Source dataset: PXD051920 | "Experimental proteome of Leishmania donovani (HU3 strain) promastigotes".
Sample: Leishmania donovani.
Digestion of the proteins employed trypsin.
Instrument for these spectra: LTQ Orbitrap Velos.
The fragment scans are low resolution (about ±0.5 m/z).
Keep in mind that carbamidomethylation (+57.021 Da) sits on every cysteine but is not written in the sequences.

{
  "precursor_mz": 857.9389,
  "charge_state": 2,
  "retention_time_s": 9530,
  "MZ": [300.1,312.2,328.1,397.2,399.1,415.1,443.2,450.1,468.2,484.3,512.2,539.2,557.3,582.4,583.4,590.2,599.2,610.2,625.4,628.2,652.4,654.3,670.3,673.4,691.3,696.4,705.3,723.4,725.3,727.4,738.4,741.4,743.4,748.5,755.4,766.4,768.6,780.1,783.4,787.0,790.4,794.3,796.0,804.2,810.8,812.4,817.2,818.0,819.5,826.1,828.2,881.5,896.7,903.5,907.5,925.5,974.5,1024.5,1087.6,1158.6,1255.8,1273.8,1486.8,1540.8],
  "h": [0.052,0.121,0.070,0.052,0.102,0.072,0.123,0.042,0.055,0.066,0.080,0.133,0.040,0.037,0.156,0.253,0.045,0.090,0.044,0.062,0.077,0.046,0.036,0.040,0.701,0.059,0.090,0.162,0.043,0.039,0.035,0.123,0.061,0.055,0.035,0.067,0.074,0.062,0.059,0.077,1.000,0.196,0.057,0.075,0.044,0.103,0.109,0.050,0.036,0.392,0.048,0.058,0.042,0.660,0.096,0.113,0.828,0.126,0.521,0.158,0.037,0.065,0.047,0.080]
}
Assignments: 312.2 y2 +HR, 443.2 y3 +M, 590.2 y4 +F, 691.3 y5 +T, 790.4 y6 +V, 903.5 y7 +I, 974.5 y8 +A, 1087.6 y9 +L, 1158.6 y10 +A, 1273.8 y11 +D, 743.4 y13++ +PD, 787.0 y14++ +S, 557.3 b6, 628.2 b7 +A, 741.4 b8 +L, 812.4 b9 +A, 925.5 b10 +I, 1024.5 b11 +V, 1540.8 b15, 539.2 b6-H2O, 610.2 b7-H2O, 723.4 b8-H2O, 794.3 b9-H2O, 907.5 b10-H2O
Proposed peptides:
1) AASPDDALAIVTFMHR [very strong]
Mods: none; Formula: C75H119N21O23S; Monoisotopic mass: 1713.8508 Da; Mass error: +7.2 ppm; Explained intensity: 69%; Bonds covered: 13 of 15; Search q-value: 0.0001; Residues the ladder does not order: P4-D5